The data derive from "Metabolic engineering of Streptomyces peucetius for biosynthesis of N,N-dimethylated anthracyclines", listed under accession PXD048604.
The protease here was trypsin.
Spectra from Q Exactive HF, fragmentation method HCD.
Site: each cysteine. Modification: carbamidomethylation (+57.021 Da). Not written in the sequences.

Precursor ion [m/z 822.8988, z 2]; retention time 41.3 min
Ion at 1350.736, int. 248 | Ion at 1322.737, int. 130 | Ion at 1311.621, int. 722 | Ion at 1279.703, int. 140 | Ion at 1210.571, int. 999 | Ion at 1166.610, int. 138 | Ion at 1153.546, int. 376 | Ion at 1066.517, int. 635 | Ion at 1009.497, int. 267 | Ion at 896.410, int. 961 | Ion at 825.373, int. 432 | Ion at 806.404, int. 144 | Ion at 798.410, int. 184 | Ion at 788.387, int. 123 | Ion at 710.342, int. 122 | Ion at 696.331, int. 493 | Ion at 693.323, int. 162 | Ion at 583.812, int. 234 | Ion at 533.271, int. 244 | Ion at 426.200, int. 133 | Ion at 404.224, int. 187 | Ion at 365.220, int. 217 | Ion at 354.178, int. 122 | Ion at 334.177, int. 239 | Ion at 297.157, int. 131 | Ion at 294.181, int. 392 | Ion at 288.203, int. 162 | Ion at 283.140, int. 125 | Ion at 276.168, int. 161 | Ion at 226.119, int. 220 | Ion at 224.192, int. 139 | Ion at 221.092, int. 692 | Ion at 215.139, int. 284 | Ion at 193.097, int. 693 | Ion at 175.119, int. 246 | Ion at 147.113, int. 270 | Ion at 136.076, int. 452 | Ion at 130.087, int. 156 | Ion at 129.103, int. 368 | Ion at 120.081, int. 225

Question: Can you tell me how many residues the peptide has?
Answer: Its length is 15 residues.

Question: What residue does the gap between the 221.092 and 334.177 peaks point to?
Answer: Difference 113.085, in line with leucine or isoleucine (L/I) (residue mass 113.084).

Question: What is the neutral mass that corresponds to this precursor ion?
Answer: From (m/z − 1.00728) × 2 we get 1643.783 Da.

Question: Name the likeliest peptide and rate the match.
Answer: GYLTGSGLAEYEQTR (99%)

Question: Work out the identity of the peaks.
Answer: 175.12 [y1], 276.17 [y2], 404.22 [y3], 533.27 [y4], 696.33 [y5], 825.37 [y6], 896.41 [y7], 1009.50 [y8], 1066.52 [y9], 1153.55 [y10], 1210.57 [y11], 1311.62 [y12], 221.09 [b2], 334.18 [b3], 193.10 [a2], 215.14 [internal LT], 136.08 [imm(Y)]

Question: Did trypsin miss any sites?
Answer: No missed cleavages.

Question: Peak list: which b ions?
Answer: b2 and b3.

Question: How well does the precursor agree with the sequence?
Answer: The computed m/z is 822.8968; the error is therefore +2.4 ppm.